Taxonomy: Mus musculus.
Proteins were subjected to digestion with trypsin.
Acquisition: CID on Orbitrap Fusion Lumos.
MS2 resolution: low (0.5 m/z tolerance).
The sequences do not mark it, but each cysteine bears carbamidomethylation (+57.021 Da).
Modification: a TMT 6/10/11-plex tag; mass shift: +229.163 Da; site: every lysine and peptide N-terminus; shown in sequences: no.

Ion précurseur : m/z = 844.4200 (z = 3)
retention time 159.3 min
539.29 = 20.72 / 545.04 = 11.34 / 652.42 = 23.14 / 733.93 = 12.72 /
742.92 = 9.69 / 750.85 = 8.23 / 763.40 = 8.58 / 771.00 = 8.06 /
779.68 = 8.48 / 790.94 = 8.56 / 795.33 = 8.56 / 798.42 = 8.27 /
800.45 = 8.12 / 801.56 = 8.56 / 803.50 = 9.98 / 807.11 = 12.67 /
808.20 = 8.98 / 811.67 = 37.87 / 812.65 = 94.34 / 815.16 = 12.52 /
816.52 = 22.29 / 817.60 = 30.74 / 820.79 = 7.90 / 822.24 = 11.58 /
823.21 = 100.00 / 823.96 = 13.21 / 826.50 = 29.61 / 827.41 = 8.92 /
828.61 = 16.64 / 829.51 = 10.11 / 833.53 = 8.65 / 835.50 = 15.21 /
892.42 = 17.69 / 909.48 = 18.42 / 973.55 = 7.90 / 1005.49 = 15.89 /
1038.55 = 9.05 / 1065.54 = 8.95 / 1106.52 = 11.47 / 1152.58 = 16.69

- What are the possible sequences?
  AEDM[Oxidation]AELTCLNEASVLHNLR (0.99)

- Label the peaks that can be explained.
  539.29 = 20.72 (y4) / 545.04 = 11.34 (none) / 652.42 = 23.14 (y5) / 733.93 = 12.72 (none) /
742.92 = 9.69 (none) / 750.85 = 8.23 (none) / 763.40 = 8.58 (b5) / 771.00 = 8.06 (none) /
779.68 = 8.48 (none) / 790.94 = 8.56 (none) / 795.33 = 8.56 (none) / 798.42 = 8.27 (none) /
800.45 = 8.12 (none) / 801.56 = 8.56 (none) / 803.50 = 9.98 (none) / 807.11 = 12.67 (none) /
808.20 = 8.98 (none) / 811.67 = 37.87 (b12^2 or y14-H2O^2) / 812.65 = 94.34 (none) / 815.16 = 12.52 (none) /
816.52 = 22.29 (none) / 817.60 = 30.74 (none) / 820.79 = 7.90 (y14^2) / 822.24 = 11.58 (none) /
823.21 = 100.00 (none) / 823.96 = 13.21 (none) / 826.50 = 29.61 (none) / 827.41 = 8.92 (none) /
828.61 = 16.64 (none) / 829.51 = 10.11 (none) / 833.53 = 8.65 (none) / 835.50 = 15.21 (none) /
892.42 = 17.69 (b6) / 909.48 = 18.42 (y8) / 973.55 = 7.90 (none) / 1005.49 = 15.89 (b7) /
1038.55 = 9.05 (y9) / 1065.54 = 8.95 (b17^2) / 1106.52 = 11.47 (b8) / 1152.58 = 16.69 (y10)

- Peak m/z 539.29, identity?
  mz=539.29; ion=y4; description=the last 4 residues (HNLR), charge 1+

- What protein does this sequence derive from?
  Myosin-14 (Myh14, Q6URW6), residues 103 to 122.

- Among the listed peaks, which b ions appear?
  b5, b6, b7, b8 and b17.

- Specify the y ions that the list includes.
  y4, y5, y8, y9, y10 and y14.